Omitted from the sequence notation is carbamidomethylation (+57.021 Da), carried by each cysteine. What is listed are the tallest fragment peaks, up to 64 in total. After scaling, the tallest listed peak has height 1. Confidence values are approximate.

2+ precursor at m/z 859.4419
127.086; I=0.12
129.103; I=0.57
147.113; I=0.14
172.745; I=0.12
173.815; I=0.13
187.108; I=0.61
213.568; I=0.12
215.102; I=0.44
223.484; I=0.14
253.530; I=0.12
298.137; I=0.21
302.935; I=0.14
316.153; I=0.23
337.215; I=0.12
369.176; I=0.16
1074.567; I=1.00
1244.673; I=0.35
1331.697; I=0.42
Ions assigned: 129.103: y1-H2O+, 147.113: y1+, 187.108: a2+, 215.102: b2+, 298.137: b3-H2O+, 316.153: b3+, 369.176: b4-H2O+, 1074.567: y10+, 1244.673: y12+, 1331.697: y13+
Rank 1: DVTASGICSDIGIGPKK
ID confidence: 90%
Calculated monoisotopic mass: 1716.8716 Da
Mass error: -1.4 ppm
Matched intensity: 80%
Cleavages seen: 6 of 16
Source protein: Adenylosuccinate synthetase (purA, A0A060HL88)
Position in protein: 194-210
Taxon: Nitrososphaera viennensis
Precursor neutral mass: 1716.869 Da
Order not fixed by the main ion series: D1-V2, G6-I7, C8-K16

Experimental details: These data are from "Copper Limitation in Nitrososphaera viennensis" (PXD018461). Species: Nitrososphaera viennensis EN76. Digested with trypsin. For these measurements the instrument was Q Exactive Plus. Processing: isotope clusters collapsed and converted to charge 1; other peaks left as measured.